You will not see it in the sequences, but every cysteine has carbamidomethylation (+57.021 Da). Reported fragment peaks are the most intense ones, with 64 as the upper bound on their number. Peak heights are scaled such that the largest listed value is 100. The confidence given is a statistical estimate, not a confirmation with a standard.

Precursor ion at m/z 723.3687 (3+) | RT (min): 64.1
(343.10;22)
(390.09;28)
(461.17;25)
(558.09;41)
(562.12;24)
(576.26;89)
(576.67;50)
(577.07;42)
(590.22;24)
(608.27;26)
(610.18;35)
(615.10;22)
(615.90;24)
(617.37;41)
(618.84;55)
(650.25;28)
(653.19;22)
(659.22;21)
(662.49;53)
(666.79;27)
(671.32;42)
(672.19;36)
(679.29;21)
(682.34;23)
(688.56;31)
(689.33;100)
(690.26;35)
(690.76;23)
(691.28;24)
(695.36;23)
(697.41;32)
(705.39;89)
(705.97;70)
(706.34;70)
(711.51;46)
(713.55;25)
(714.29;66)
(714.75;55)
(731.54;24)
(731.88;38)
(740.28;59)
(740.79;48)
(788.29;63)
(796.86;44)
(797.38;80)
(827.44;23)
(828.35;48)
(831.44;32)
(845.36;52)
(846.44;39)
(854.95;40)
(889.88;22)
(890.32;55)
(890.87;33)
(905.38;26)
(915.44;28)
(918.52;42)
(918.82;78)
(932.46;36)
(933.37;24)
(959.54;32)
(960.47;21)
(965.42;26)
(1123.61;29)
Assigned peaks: 390.09 -> y4 | 461.17 -> y5 | 562.12 -> b11²⁺ | 576.26 -> y6 | 618.84 -> b12²⁺ | 662.49 -> b13²⁺ | 689.33 -> y7 | 690.26 -> y7+i | 690.76 -> b14²⁺ | 731.54 -> b15-H2O²⁺ | 740.79 -> b15²⁺ | 788.29 -> y8 | 797.38 -> b16²⁺ | 827.44 -> y9-H2O | 845.36 -> y9 | 890.32 -> b18²⁺ | 915.44 -> y10-NH3 | 918.82 -> b19²⁺ | 932.46 -> y10 | 933.37 -> y10+i | 1123.61 -> b11
Candidate sequences: {"LENALSEHSAALSGVLDAGGTR": "fair", "LENALSEHSAALSGVLDTGGAR": "speculative"}
The evidence is split between these peptides.
Observed mass: 2167.084 Da

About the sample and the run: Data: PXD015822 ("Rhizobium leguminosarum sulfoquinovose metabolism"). This one is from Rhizobium cf. leguminosarum. Recorded for this sample: material: whole cell lysate; treatment: sulfoquinovose. The proteins had been digested by trypsin. Instrument = LTQ Orbitrap Elite; fragmentation = CID. Fragments were measured at unit resolution, so match them within 0.5 m/z.